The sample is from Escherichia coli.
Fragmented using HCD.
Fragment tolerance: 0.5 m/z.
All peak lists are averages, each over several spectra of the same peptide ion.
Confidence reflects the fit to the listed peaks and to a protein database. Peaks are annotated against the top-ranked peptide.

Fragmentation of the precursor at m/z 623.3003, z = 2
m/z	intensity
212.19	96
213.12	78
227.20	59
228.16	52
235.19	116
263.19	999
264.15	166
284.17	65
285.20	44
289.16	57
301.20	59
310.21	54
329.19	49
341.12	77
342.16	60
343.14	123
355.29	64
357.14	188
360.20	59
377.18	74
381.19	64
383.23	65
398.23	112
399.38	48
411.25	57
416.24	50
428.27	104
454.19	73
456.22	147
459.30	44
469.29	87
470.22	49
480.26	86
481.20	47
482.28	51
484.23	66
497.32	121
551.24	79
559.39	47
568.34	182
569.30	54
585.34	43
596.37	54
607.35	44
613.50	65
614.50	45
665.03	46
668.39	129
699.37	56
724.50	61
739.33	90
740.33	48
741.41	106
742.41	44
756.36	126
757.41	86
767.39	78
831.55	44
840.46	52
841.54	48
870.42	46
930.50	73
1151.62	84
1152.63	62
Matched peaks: 212.19 -> b(2), 263.19 -> y(2), 341.12 -> b(3), 360.20 -> y(3)-NH3, 377.18 -> y(3), 381.19 -> b(4)-NH3, 398.23 -> b(4), 469.29 -> a(5), 480.26 -> b(5)-NH3, 497.32 -> b(5), 551.24 -> b(6)-NH3, 568.34 -> b(6), 569.30 -> b(6) iso1, 699.37 -> b(7), 739.33 -> b(8)-NH3, 740.33 -> b(8)-NH3 iso1, 756.36 -> b(8), 831.55 -> y(8)-NH3
Candidate sequences:
  NPEGVAMGINPF - 0.99
PTMs: none | Chemical formula: C55H84N14O17S | Explained intensity: 43% | Protein: Sulfate adenylyltransferase subunit 2 (cysD, P21156) | Taxon: Escherichia coli